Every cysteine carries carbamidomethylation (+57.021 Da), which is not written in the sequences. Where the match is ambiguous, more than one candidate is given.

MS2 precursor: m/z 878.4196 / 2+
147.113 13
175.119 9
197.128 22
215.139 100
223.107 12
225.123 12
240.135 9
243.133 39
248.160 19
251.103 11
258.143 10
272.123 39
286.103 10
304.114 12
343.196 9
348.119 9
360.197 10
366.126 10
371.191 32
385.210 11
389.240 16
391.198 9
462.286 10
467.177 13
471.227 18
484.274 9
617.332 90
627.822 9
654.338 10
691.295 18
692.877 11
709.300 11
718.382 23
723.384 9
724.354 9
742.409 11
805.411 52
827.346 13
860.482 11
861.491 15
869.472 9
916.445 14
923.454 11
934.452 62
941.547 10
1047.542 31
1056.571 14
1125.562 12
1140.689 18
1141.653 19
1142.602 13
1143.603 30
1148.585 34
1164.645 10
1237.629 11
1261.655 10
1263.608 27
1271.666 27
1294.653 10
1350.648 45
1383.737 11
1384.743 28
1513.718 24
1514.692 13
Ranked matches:
* EIYSDTLESTPMLEK 0.99
Mods: none; Molecular formula: C76H122N16O29S; Intensity explained: 55%; Bond coverage: 11 of 14; Species: Homo sapiens; Residues the ladder does not order: E1-I2, P11-M12, L13-E14
Annotation:
m/z 147.113: y1
m/z 215.139: a2
m/z 223.107: internal-YS-28
m/z 225.123: b2-18
m/z 243.133: b2
m/z 251.103: internal-YS
m/z 258.143: y2-18
m/z 286.103: internal-SDT-18
m/z 304.114: internal-SDT
m/z 389.240: y3
m/z 467.177: internal-YSDT
m/z 471.227: internal-PMLE
m/z 617.332: y5
m/z 691.295: b6-18
m/z 709.300: b6
m/z 718.382: y6
m/z 805.411: y7
m/z 916.445: y8-18
m/z 934.452: y8
m/z 1047.542: y9
m/z 1148.585: y10
m/z 1263.608: y11
m/z 1350.648: y12
m/z 1513.718: y13
Probable co-eluting peptide: GDVVLQSDHVIETLTK (2+, m/z 877.47): y2 248.160, b3 272.123, b4 371.191, b5 484.274, y10 1142.602

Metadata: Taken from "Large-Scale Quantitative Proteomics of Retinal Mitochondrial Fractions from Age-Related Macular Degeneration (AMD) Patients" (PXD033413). organism=Homo sapiens. The proteins were cleaved with trypsin. Tandem mass spectra were obtained on Orbitrap Fusion Lumos.